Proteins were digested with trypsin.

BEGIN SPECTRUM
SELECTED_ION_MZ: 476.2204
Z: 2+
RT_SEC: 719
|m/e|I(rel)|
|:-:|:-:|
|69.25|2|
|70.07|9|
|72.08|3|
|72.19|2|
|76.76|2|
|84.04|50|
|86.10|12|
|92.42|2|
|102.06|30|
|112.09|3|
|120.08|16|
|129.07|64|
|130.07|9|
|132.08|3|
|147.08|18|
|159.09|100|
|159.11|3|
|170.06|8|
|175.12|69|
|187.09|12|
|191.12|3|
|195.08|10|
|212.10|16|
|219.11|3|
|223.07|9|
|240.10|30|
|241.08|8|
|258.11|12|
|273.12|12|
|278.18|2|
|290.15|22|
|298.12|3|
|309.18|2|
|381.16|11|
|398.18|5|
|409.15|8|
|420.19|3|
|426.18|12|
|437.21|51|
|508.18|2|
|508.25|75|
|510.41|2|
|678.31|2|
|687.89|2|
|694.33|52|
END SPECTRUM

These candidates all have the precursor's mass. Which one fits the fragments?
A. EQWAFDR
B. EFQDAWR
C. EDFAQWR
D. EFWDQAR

Answer: A

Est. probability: 0.99
Ion assignments: 84.04 immonium E-H2O, 102.06 a1, 112.09 immonium R-NH3, 120.08 immonium F, 159.09 immonium W, 175.12 y1, 191.12 AF-CO internal, 219.11 AF internal, 240.10 b2-H2O, 241.08 b2-NH3, 258.11 b2, 273.12 y2-NH3, 290.15 y2, 420.19 y3-NH3, 426.18 b3-H2O, 437.21 y3, 508.25 y4, 694.33 y5